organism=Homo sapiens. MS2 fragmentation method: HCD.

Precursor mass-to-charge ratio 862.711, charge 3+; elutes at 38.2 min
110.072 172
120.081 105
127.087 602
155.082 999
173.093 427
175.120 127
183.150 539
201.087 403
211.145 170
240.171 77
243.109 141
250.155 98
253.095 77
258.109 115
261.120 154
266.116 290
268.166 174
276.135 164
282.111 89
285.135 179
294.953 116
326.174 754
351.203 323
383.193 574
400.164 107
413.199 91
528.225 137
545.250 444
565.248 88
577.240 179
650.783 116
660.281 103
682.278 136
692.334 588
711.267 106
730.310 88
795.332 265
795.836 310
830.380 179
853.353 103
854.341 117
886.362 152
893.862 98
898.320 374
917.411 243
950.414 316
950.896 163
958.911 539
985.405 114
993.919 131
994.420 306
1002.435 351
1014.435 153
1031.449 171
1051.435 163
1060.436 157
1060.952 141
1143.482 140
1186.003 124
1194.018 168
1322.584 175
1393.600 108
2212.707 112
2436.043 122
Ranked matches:
#1 AEGPLDSPSEGHSYQNSGLDHFQN [90%]
Calculated monoisotopic mass: 2585.1055 Da; Matched intensity: 46%; Cleavages seen: 11 of 23; Protein's organism: Homo sapiens; Measured neutral mass: 2585.111 Da; Residues whose order the peaks leave open: A1-E2, P4-D6, P8-S13, Y14-Q15, G18-L19, H21-F22, Q23-N24
Peak labels: int(PLD) at 326.174, int(GPLD) at 383.193, y17^2+ at 958.911, y4 at 545.250, a2 at 173.093, b2 at 201.087, y18^2+ at 1002.435, y17-17^2+ at 950.414, y18-17^2+ M+1 at 994.420, y8 at 917.411, y7 at 830.380, y11 at 1322.584, int(GPL) at 268.166, imm(H) at 110.072, y9 at 1031.449, y19-17^2+ at 1051.435, y2 at 261.120, y9-17 at 1014.435, y2-18 at 243.109, y4-17 at 528.225, y18-17^2+ at 993.919, b23-18 at 2436.043, b3 at 258.109, int(DHF) at 400.164, imm(F) at 120.081, y5 at 660.281